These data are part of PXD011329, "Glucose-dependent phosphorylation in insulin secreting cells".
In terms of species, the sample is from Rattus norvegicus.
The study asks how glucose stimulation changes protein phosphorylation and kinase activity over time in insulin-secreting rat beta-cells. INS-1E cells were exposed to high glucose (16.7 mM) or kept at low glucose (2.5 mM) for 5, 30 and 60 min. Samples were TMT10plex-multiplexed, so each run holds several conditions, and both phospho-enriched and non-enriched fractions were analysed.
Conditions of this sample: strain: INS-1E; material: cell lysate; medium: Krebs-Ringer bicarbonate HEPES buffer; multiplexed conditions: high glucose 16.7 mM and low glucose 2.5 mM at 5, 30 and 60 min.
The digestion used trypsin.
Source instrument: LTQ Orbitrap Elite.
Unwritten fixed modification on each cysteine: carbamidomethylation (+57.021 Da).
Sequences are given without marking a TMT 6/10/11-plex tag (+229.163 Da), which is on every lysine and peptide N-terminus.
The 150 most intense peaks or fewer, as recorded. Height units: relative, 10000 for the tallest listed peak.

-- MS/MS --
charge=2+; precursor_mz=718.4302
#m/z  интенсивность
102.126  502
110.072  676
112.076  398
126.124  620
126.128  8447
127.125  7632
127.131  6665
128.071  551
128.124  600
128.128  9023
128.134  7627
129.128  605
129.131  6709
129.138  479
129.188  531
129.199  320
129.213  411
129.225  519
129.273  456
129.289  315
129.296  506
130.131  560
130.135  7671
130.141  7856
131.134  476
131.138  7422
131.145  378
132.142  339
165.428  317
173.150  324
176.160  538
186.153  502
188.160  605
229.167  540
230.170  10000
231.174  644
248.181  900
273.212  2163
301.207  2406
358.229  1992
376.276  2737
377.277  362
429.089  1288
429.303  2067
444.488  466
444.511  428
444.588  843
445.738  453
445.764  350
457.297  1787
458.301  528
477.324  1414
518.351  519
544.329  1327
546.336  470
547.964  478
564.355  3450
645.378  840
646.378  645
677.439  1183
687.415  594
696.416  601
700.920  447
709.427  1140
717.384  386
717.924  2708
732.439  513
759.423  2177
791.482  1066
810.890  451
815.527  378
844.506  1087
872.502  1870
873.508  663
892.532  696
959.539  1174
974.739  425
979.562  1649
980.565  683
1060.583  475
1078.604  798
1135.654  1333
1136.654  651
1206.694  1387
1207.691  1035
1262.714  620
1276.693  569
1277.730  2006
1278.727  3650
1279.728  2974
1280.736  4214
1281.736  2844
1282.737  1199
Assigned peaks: 376.28 = y1 +K; 477.32 = y2 +T; 564.36 = y3 +S; 677.44 = y4 +I; 791.48 = y5 +N; 892.53 = y6 +T; 979.56 = y7 +S; 1135.65 = y9 +GV; 301.21 = b1 +A; 358.23 = b2 +G; 457.30 = b3 +V; 544.33 = b4 +S; 645.38 = b5 +T; 759.42 = b6 +N; 872.50 = b7 +I; 959.54 = b8 +S; 1060.58 = b9 +T; 273.21 = a1; 429.30 = a3; 844.51 = a7; 709.43 = p-H2O^2+; 230.17 = whole tag; 126.12 = reporter; 126.13 = reporter; 127.13 = reporter; 127.13 = reporter; 128.12 = reporter; 128.13 = reporter; 128.13 = reporter; 129.13 = reporter; 129.13 = reporter; 129.14 = reporter; 130.13 = reporter; 130.14 = reporter; 130.14 = reporter; 131.13 = reporter; 131.14 = reporter; 131.15 = reporter; 132.14 = reporter isotope; 231.17 = whole tag isotope; 377.28 = y1 isotope; 458.30 = b3 isotope; 646.38 = b5 isotope; 873.51 = b7 isotope; 980.57 = y7 isotope; 1136.65 = y9 isotope
Proposed peptide: AGVSTNISTK, 99%
Modified residues: only the fixed ones; Bonds covered: 9 of 9; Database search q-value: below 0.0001; From protein: Nuclear pore complex protein Nup98-Nup96 (Nup98, P49793); Residues: 176-185; Protein's organism: Rattus norvegicus; Observed mass: 1434.846 Da; Stretches of unproven order: none